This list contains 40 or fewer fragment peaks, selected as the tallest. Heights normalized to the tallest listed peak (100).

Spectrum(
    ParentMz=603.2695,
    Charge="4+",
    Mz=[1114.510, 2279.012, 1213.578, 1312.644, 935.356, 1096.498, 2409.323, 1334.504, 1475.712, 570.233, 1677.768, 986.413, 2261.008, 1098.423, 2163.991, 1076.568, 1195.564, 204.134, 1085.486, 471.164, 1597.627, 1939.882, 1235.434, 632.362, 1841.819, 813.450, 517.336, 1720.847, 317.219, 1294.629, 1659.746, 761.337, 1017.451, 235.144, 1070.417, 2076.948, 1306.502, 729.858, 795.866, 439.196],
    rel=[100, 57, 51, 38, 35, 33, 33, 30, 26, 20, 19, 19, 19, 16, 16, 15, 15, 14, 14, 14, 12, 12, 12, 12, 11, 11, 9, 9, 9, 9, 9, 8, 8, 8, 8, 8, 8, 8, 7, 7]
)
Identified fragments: 1114.510 -> y(10), 2279.012 -> y(20), 1213.578 -> y(11), 1312.644 -> y(12), 935.356 -> b(8), 1096.498 -> y(10)-H2O, 1475.712 -> y(13), 570.233 -> b(5), 1677.768 -> y(15), 2261.008 -> y(20)-H2O, 1098.423 -> b(9), 2163.991 -> y(19), 1195.564 -> y(11)-H2O, 204.134 -> y(2), 471.164 -> b(4), 1939.882 -> y(17), 517.336 -> y(5), 317.219 -> y(3), 1294.629 -> y(12)-H2O, 1659.746 -> y(15)-H2O, 1017.451 -> y(9), 1070.417 -> a(9), 2076.948 -> y(18), 795.866 -> y(14)++, 439.196 -> internal-DSHV
Likeliest peptide: MDSHVYSDYVVPPSYDSLLGK, carrying a calcium ion in place of two protons (+37.947 Da) at an undetermined site
ID confidence: 0.90

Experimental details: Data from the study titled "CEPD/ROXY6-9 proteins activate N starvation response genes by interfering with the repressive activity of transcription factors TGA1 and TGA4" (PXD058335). This sample is of Arabidopsis thaliana origin. Sample conditions: strain: Col-0; material: root; treatment: biotin 150 µM, 1 h; extract: streptavidin pull-down of biotinylated proteins. Digestion was done with trypsin. The instrument used was Q Exactive HF. The peak lists were processed by MaxQuant, which moves fragments of known charge to their 1+ m/z.